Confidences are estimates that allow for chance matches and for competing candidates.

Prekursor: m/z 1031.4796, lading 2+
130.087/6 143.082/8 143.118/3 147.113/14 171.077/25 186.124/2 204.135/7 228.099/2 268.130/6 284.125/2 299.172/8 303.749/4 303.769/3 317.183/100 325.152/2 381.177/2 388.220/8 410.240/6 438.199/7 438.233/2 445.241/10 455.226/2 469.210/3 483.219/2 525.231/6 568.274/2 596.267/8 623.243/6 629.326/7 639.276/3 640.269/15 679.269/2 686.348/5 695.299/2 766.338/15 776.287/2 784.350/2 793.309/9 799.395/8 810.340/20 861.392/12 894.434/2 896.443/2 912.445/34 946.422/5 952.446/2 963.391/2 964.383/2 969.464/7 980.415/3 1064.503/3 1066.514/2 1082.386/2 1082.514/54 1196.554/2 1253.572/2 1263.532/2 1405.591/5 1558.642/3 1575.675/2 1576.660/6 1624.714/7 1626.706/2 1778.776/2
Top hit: GLP[Oxidation]GPP[Oxidation]GSNGNP[Oxidation]GP[Oxidation]P[Oxidation]GPSGAP[Oxidation]GK [75%] / something unlisted [25%]
Neutral mass: 2060.945 Da
Peak identities: y3 at 317.183; y12 at 1082.514; y10 at 912.445; int P[Oxidation]G at 171.077; y1 at 147.113; y19++ at 861.392; y5 at 445.241; int P[Oxidation]G-CO at 143.082; y9 at 799.395; y3-H2O at 299.172; y4 at 388.220; y2 at 204.135; y7 at 629.326; y11 at 969.464; int P[Oxidation]GPP[Oxidation]G at 438.199; y18 at 1624.714; a5 at 410.240; y1-NH3 at 130.087; int P[Oxidation]GP at 268.130; int P[Oxidation]GPP[Oxidation]GS at 525.231; y21++ at 946.422; y8 at 686.348; a2 at 143.118; y12-H2O at 1064.503; y10-H2O at 894.434; y2-H2O at 186.124; y11-NH3 at 952.446; int P[Oxidation]GPP[Oxidation] at 381.177; y13 at 1196.554; int P[Oxidation]GP[Oxidation] at 284.125; y14 at 1253.572; int GPP[Oxidation]G at 325.152; b5 at 438.233; int NP[Oxidation] at 228.099; int P[Oxidation]GPSGA at 483.219

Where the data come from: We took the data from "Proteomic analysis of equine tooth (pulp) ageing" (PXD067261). In terms of species, the sample is from Equus caballus. The sample: material: dental pulp of cheek tooth; extract: guanidine hydrochloride extract. Protease used: trypsin. Source instrument: Q Exactive HF.